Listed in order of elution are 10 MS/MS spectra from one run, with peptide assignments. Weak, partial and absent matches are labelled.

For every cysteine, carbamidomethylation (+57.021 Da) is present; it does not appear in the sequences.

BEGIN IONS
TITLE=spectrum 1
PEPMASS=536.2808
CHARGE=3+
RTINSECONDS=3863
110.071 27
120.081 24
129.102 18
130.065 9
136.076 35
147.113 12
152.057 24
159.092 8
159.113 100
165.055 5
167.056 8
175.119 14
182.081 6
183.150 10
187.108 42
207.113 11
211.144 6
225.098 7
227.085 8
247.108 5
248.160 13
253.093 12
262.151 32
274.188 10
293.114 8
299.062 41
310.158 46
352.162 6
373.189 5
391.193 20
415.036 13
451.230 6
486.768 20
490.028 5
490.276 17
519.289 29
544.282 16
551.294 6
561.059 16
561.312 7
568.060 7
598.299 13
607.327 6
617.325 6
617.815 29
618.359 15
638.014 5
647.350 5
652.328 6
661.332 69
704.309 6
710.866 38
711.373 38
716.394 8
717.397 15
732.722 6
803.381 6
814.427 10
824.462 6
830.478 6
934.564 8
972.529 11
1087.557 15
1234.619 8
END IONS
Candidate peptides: no confident match

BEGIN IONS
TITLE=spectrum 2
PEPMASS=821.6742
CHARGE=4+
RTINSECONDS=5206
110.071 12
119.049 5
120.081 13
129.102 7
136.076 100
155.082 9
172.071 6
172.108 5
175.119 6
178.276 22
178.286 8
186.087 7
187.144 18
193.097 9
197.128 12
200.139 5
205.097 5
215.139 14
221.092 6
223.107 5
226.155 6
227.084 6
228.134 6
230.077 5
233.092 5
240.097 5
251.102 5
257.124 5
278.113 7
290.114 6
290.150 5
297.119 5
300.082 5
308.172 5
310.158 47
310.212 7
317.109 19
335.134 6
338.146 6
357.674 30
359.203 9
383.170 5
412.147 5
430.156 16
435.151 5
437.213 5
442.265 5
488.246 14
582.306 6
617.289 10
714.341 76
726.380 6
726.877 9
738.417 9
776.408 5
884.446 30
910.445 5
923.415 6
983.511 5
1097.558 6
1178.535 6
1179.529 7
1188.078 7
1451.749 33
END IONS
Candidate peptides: {"LTLNLK[Biotin]EDEIEAHVPKENVGLPEESPR via the M+1 peak": 0.40}
Ion assignments: 175.119 (y1 +R), 359.203 (y3 +SP), 488.246 (y4 +E), 617.289 (y5 +E), 714.341 (y6 +P), 357.674 (y6++), 884.446 (y8 +GL), 983.511 (y9 +V), 1097.558 (y10 +N), 1451.749 (y13 +PKE), 726.380 (y13++), 215.139 (b2 +LT), 442.265 (b4 +LN), 197.128 (b2-H2O), 310.212 (b3-H2O), 187.144 (a2), 308.172 (internal-AHV), 338.146 (internal-EAH), 437.213 (internal-EAHV), 582.306 (internal-NLK[Biotin]), 110.071 (immonium H), 726.877 (y13++ isotope)

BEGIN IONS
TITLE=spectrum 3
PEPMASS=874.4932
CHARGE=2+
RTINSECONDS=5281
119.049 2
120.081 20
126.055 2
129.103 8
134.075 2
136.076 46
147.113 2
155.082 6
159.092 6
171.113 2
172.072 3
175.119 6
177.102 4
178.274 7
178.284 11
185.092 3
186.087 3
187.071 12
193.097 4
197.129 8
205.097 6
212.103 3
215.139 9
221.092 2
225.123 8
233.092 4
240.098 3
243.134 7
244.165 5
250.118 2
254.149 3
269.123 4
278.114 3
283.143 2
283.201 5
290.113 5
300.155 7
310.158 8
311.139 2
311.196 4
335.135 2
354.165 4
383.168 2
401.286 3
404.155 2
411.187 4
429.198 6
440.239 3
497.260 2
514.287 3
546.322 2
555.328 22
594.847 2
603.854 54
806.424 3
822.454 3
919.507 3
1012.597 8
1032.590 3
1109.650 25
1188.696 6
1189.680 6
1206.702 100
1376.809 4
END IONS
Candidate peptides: {"ELEGLPPGTK[Biotin]VIIR": 0.85}
Mods: biotinylation on K10
Molecular formula: C79H134N20O22S
Ion assignments: 175.119 (y1 +R), 401.286 (y3 +II), 1012.597 (y7), 1109.650 (y8 +P), 555.328 (y8++), 1206.702 (y9 +P), 603.854 (y9++), 1376.809 (y11 +GL), 243.134 (b2 +EL), 429.198 (b4 +EG), 546.322 (y8-H2O++), 1188.696 (y9-H2O), 1189.680 (y9-NH3), 594.847 (y9-H2O++), 225.123 (b2-H2O), 354.165 (b3-H2O), 411.187 (b4-H2O), 215.139 (a2), 155.082 (internal-PG), 171.113 (internal-GL), 187.071 (internal-EG), 300.155 (internal-LEG), 806.424 (internal-PPGTK[Biotin]V), 822.454 (internal-PGTK[Biotin]VI)

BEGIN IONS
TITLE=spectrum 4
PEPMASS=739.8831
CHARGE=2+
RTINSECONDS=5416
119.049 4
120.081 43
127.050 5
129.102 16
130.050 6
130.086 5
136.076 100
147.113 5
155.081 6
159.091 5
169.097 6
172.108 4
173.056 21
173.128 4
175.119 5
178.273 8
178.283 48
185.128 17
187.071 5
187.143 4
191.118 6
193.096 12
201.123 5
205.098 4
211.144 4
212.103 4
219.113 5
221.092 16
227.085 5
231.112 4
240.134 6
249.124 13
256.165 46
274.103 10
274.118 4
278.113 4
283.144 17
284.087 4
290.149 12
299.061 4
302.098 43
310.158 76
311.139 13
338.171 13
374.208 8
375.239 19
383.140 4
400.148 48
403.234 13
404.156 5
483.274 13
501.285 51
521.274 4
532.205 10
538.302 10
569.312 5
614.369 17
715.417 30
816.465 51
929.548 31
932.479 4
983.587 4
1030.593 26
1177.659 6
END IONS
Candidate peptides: {"DGEFTLTTLK[Biotin]K": 0.90}
Mods: biotinylation on K10
Molecular formula: C66H107N15O21S
Ion assignments: 147.113 (y1 +K), 501.285 (y2 +K[Biotin]), 614.369 (y3 +L), 715.417 (y4 +T), 816.465 (y5 +T), 929.548 (y6 +L), 1030.593 (y7 +T), 1177.659 (y8 +F), 173.056 (b2 +DG), 302.098 (b3 +E), 129.102 (y1-H2O), 130.086 (y1-NH3), 483.274 (y2-H2O), 284.087 (b3-H2O), 532.205 (b5-H2O), 274.103 (a3), 569.312 (internal-TLK[Biotin]), 120.081 (immonium F)

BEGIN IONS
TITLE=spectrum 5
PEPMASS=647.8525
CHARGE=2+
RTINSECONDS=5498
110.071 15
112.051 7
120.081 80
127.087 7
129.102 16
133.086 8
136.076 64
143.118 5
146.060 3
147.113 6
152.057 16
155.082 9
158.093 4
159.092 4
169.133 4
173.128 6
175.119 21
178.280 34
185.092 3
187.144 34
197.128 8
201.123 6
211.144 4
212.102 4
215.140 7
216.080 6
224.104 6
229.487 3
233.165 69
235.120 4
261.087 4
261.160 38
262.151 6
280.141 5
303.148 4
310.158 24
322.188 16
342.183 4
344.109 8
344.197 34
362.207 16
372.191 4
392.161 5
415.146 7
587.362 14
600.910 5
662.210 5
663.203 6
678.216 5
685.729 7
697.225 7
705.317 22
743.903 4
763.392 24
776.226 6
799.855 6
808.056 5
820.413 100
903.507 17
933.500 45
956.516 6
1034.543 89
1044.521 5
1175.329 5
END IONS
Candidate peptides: {"FLTLGSK[Biotin]FR": 0.90}
Mods: biotinylation on K7
Molecular formula: C61H95N15O14S
Ion assignments: 175.119 (y1 +R), 322.188 (y2 +F), 763.392 (y4 +SK[Biotin]), 820.413 (y5 +G), 933.500 (y6 +L), 1034.543 (y7 +T), 261.160 (b2 +FL), 362.207 (b3 +T), 158.093 (y1-NH3), 344.197 (b3-H2O), 233.165 (a2), 187.144 (internal-LT-CO), 197.128 (internal-LT-H2O), 215.140 (internal-LT), 120.081 (immonium F)

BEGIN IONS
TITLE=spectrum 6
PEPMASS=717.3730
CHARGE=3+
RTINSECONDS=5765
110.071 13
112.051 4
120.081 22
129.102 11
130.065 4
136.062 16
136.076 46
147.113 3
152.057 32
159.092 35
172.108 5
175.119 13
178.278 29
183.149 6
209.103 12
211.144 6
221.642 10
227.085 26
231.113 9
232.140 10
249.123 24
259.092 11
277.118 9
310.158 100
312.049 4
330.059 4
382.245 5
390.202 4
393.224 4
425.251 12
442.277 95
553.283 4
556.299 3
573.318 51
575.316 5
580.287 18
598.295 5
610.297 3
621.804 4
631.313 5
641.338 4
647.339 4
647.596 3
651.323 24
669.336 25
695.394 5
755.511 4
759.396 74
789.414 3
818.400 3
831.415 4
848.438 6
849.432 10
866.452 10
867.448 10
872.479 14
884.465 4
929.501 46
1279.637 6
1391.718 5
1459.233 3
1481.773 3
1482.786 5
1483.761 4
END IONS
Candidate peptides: {"EFLAHAPTK[Biotin]GLWMPLGR": 0.90}
Mods: biotinylation on K9
Molecular formula: C100H152N26O23S2
Ion assignments: 175.119 (y1 +R), 232.140 (y2 +G), 442.277 (y4 +PL), 221.642 (y4++), 573.318 (y5 +M), 759.396 (y6 +W), 872.479 (y7 +L), 929.501 (y8 +G), 1481.773 (y11 +PTK[Biotin]), 277.118 (b2 +EF), 390.202 (b3 +L), 598.295 (b5 +AH), 669.336 (b6 +A), 1391.718 (b11), 425.251 (y4-NH3), 580.287 (b5-H2O), 651.323 (b6-H2O), 849.432 (b8-H2O), 249.123 (a2), 641.338 (a6), 183.149 (internal-PL-CO), 209.103 (internal-AH), 211.144 (internal-PL), 393.224 (internal-LAHA), 553.283 (internal-PTK[Biotin]), 610.297 (internal-PTK[Biotin]G), 110.071 (immonium H), 120.081 (immonium F), 159.092 (immonium W), 1482.786 (y11 isotope)

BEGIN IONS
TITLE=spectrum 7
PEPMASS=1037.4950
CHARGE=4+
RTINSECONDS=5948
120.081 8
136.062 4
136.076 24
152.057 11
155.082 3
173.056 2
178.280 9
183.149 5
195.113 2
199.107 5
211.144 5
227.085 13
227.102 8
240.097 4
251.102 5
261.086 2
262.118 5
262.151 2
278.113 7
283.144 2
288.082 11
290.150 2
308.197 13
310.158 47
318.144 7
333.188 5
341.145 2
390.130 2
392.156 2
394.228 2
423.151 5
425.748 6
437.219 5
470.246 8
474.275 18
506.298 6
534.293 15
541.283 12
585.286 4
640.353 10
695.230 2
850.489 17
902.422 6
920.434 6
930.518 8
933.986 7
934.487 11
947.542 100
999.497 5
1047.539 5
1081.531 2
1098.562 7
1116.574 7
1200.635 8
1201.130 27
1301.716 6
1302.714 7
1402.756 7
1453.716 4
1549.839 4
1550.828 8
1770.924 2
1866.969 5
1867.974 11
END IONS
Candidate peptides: {"GDDYFNYNVQQTSTNPPLPEPGYFTK[Biotin]PPLVAHASR": 0.40}
Ion assignments: 262.151 (y2 +SR), 333.188 (y3 +A), 470.246 (y4 +H), 541.283 (y5 +A), 640.353 (y6 +V), 850.489 (y8 +PL), 425.748 (y8++), 947.542 (y9 +P), 474.275 (y9++), 1301.716 (y10 +K[Biotin]), 1402.756 (y11 +T), 1549.839 (y12 +F), 1866.969 (y15 +PGY), 933.986 (y15++), 1200.635 (y20++), 173.056 (b2 +GD), 288.082 (b3 +D), 930.518 (y9-NH3), 695.230 (b6-NH3), 155.082 (internal-PG), 183.149 (internal-PL-CO), 195.113 (internal-PP), 199.107 (internal-PE-CO), 211.144 (internal-PL), 227.102 (internal-PE), 262.118 (internal-FN), 278.113 (internal-NY), 308.197 (internal-PPL), 318.144 (internal-PGY), 392.156 (internal-NYN), 534.293 (internal-PPLPE), 920.434 (internal-PGYFTK[Biotin]), 120.081 (immonium F), 136.076 (immonium Y), 934.487 (y15++ isotope), 1302.714 (y10 isotope), 1867.974 (y15 isotope)

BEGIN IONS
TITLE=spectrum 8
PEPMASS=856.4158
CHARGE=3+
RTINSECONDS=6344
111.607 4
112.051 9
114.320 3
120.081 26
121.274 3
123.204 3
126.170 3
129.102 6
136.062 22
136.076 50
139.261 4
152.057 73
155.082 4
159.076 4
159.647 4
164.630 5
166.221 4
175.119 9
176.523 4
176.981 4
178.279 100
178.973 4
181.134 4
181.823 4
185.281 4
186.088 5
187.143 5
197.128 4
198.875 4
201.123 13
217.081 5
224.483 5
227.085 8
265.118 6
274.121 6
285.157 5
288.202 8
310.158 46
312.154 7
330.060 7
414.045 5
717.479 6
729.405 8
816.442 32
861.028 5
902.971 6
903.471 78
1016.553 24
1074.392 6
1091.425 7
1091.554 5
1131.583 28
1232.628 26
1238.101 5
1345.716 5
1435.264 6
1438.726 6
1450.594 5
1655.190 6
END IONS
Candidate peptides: {"YTLNADNDDSLLTDISSSK[Biotin]LR": 0.90}
Mods: biotinylation on K19
Molecular formula: C108H175N29O41S
Ion assignments: 175.119 (y1 +R), 288.202 (y2 +L), 729.405 (y4 +SK[Biotin]), 816.442 (y5 +S), 903.471 (y6 +S), 1016.553 (y7 +I), 1131.583 (y8 +D), 1232.628 (y9 +T), 1345.716 (y10 +L), 265.118 (b2 +YT), 1091.425 (b10-H2O), 136.076 (immonium Y)

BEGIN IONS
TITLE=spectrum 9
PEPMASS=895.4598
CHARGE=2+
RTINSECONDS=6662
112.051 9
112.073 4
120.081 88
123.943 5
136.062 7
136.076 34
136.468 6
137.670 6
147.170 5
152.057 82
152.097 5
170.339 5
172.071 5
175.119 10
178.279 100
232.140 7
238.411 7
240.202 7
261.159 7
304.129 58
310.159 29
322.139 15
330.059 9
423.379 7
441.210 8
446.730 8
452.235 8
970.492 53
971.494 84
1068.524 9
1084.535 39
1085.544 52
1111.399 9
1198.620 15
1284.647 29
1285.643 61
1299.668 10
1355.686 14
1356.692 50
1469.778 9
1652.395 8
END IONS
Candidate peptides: {"SSFLASLNPK[Biotin]TWGR": 0.85}
Mods: biotinylation on K10
Molecular formula: C81H124N22O22S
Ion assignments: 175.119 (y1 +R), 232.140 (y2 +G), 970.492 (y6), 1084.535 (y7 +N), 1284.647 (y9 +SL), 1355.686 (y10 +A), 322.139 (b3 +SSF), 304.129 (b3-H2O), 120.081 (immonium F), 1085.544 (y7 isotope)

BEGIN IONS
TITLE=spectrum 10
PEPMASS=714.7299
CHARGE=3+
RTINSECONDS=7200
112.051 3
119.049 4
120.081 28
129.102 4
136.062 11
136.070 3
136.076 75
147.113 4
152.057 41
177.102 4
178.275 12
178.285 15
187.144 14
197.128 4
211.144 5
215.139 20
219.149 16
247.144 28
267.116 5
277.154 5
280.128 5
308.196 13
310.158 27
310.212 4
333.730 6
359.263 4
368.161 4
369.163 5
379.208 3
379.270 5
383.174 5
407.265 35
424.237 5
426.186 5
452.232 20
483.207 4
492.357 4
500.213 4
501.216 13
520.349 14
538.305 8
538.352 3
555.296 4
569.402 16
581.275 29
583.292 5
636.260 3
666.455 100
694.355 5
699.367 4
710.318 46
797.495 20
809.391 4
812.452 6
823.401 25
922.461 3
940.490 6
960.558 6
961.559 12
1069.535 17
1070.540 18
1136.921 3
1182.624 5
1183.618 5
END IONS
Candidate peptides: {"VFLPK[Biotin]EELYMPPLVIK": 0.80}
Ion assignments: 147.113 (y1 +K), 359.263 (y3 +VI), 569.402 (y5 +PL), 666.455 (y6 +P), 333.730 (y6++), 797.495 (y7 +M), 960.558 (y8 +Y), 247.144 (b2 +VF), 940.490 (b6), 1069.535 (b7 +E), 1182.624 (b8 +L), 129.102 (y1-H2O), 219.149 (a2), 308.196 (internal-PPL), 310.212 (internal-PLV), 407.265 (internal-PPLV), 520.349 (internal-PPLVI), 581.275 (internal-PK[Biotin]E), 694.355 (internal-LPK[Biotin]E), 710.318 (internal-PK[Biotin]EE), 823.401 (internal-PK[Biotin]EEL), 120.081 (immonium F), 136.076 (immonium Y), 1070.540 (b7 isotope), 1183.618 (b8 isotope)

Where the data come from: The origin of the sample is Mus musculus. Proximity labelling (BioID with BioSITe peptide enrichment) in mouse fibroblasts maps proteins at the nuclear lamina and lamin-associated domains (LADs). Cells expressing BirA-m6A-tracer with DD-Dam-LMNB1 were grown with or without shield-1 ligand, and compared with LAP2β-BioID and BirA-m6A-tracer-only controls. Proteins were cut into peptides with trypsin. Peptides were fragmented with HCD and the spectra were recorded on LTQ Orbitrap.